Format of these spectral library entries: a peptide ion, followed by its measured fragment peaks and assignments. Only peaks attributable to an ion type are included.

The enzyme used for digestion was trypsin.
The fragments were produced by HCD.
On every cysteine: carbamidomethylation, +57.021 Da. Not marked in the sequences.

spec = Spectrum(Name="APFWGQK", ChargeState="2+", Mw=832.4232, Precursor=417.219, moz=np.array([141.10,147.11,159.09,169.10,186.09,217.13,244.11,245.13,257.16,258.14,275.17,306.16,315.17,316.17,332.19,334.15,372.17,373.19,381.70,391.18,431.21,488.23,501.25,518.27,616.29,648.31,665.34,762.39]), intensity=np.array([37,32,10,30,6,41,2,22,7,10,5,7,3,3,51,13,8,2,70,7,5,9,6,74,3,6,100,23]), assignment=["a2","y1","imm(W)","b2","GQ internal","PF-CO internal","WG internal","PF internal","y2-H2O","y2-NH3","y2","FW-CO internal","y3-NH3","b3","y3","FW internal","WGQ internal","y6-NH3++","y6++","FWG internal","PFW internal","PFWG internal","y4-NH3","y4","PFWGQ internal","y5-NH3","y5","y6"])
Posterior probability: 99%

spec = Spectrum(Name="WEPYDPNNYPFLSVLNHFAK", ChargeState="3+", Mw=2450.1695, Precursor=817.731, moz=np.array([147.11,159.09,201.12,288.13,316.13,326.14,358.21,365.22,376.15,441.17,489.21,502.28,587.25,616.31,636.85,701.29,729.40,811.45,828.47,872.45,880.96,915.50,1016.40,1028.59,1175.65,1254.69,1272.71,1435.78,1760.92]), intensity=np.array([11,25,16,30,29,23,5,13,66,5,24,17,10,21,17,29,31,5,20,4,22,61,5,23,15,11,100,5,4]), assignment=["y1","imm(W)","y2-NH3","a2","b2","PNN internal","PFL internal","y3","PYD internal","DPNN internal","PNNY internal","y4","PYDPN internal","y5","y11++","PYDPNN internal","y6","y7-NH3","y7","y15-NH3++","y15++","y8","b8","y9","y10","y11-H2O","y11","y12","y15"])
Posterior probability: 99%

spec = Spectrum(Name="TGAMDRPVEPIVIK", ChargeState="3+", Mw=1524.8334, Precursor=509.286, moz=np.array([141.07,147.11,159.08,212.10,230.11,242.19,260.20,285.20,310.21,326.17,359.27,403.17,474.21,525.84,527.75,569.40,632.28,635.38,648.87,649.37,684.39,684.89,712.90,713.40,828.41,894.57,957.44]), intensity=np.array([3,60,100,4,27,10,60,3,23,4,25,2,10,16,3,26,4,3,36,48,48,52,71,74,5,14,11]), assignment=["b2-H2O","y1","b2","b3-H2O","b3","y2-H2O","y2","y5++","PIV internal","PVE internal","y3","MDR internal","AMDR internal","y9++","b10++","y5","b6","PVEPIV internal","y11++","y11++ iso1","y12++","y12++ iso1","y13++","y13++ iso1","b8","y8","b9"])
Posterior probability: 99%

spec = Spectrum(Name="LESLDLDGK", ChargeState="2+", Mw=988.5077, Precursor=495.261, moz=np.array([147.11,173.13,183.11,186.12,187.11,201.12,204.13,215.14,217.08,229.12,243.13,301.15,312.15,316.15,319.16,330.16,344.15,414.23,432.24,547.27,660.36,729.38,747.39,858.42,876.42]), intensity=np.array([14,18,4,6,5,24,46,100,3,7,51,4,3,28,40,5,16,5,22,40,14,5,99,14,37]), assignment=["y1","SL-CO internal","SL-H2O internal","y2-H2O","y2-NH3","SL internal","y2","a2","ES internal","LD internal","b2","y3-H2O","b3-H2O","SLD internal","y3","b3","DLD internal","y4-H2O","y4","y5","y6","y7-H2O","y7","y8-H2O","y8"])
Posterior probability: 99%